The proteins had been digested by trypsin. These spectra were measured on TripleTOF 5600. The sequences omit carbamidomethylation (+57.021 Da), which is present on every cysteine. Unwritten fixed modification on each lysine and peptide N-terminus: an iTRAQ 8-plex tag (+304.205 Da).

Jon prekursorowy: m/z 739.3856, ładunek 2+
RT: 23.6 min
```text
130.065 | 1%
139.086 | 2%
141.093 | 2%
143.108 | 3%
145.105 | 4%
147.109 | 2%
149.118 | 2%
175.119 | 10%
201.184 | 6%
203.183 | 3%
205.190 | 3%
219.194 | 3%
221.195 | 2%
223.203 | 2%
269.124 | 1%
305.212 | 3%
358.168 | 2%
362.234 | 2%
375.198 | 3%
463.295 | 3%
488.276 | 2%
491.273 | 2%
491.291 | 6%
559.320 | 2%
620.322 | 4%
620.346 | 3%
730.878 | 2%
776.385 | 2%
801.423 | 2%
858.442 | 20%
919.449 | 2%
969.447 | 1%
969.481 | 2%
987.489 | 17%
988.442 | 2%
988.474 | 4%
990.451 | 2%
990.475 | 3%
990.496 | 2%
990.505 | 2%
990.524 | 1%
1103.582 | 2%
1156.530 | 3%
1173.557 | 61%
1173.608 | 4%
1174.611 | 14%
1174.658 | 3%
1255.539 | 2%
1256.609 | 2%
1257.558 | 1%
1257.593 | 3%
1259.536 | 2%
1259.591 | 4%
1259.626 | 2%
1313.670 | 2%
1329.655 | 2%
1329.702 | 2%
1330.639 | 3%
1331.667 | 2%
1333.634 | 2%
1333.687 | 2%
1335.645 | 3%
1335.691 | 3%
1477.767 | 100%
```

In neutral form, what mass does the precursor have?
1476.757 Da, found by subtracting 1.00728 from the m/z and multiplying the difference by 2.

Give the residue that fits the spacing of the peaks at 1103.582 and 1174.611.
Spacing 71.029 -> alanine (A), residue mass 71.037.

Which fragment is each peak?
175.12 y1+ +R; 375.20 y3+ +AE; 488.28 y4+ +L; 559.32 y5+ +A; 801.42 y7+ +NQ; 858.44 y8+ +G; 987.49 y9+ +E; 491.29 b1+ +W; 919.45 b5+; 990.50 b6+ +A; 1103.58 b7+ +L; 1174.61 b8+ +A; 358.17 y3-NH3+; 969.48 y9-H2O+; 463.30 a1+; 730.88 precursor-NH3++; 1477.77 precursor+; 305.21 cleaved tag

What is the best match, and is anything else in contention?
WEGNQALAER (99%)

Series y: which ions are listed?
y1, y3, y4, y5, y7, y8 and y9.